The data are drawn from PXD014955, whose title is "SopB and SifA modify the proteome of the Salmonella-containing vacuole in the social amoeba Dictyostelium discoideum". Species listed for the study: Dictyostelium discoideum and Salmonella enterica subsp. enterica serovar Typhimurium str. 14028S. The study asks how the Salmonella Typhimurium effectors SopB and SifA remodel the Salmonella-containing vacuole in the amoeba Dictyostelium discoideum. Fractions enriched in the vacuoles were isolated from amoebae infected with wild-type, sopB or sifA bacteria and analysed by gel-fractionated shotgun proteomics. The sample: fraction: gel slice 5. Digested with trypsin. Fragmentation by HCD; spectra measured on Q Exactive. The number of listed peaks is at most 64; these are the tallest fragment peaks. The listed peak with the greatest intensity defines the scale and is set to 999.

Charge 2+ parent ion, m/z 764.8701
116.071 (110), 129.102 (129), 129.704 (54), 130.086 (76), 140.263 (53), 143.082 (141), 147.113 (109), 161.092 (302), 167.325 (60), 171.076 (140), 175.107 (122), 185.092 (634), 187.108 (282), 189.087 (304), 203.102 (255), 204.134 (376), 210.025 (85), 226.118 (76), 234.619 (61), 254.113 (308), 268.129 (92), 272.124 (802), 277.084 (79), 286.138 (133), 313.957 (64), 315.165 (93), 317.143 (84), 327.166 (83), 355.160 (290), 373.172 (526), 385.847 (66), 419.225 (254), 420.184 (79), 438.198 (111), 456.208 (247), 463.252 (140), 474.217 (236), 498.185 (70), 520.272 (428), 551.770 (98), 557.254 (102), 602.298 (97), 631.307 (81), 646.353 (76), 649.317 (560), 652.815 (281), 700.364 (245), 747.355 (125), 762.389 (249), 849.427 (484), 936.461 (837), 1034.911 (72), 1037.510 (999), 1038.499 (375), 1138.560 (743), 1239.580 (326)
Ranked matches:
1. STTTTTSSIETSQK(cam) (45%)
2. other (55%)
Neutral mass: 1527.726 Da
Matched peaks: {"y9": 1037.51, "y8": 936.46, "b3-H2O": 272.12, "y10": 1138.56, "internal-TT-H2O": 185.09, "y5": 649.32, "b4-H2O": 373.17, "y7": 849.43, "y4": 520.27, "y1": 204.13, "b2": 189.09, "a2": 161.09, "y1-NH3": 187.11, "internal-TT": 203.10, "y3": 419.23, "b5-H2O": 474.22, "b2-H2O": 171.08, "internal-TT-CO": 175.11, "y2-NH3": 315.17, "internal-TSQ": 317.14, "y5-H2O": 631.31}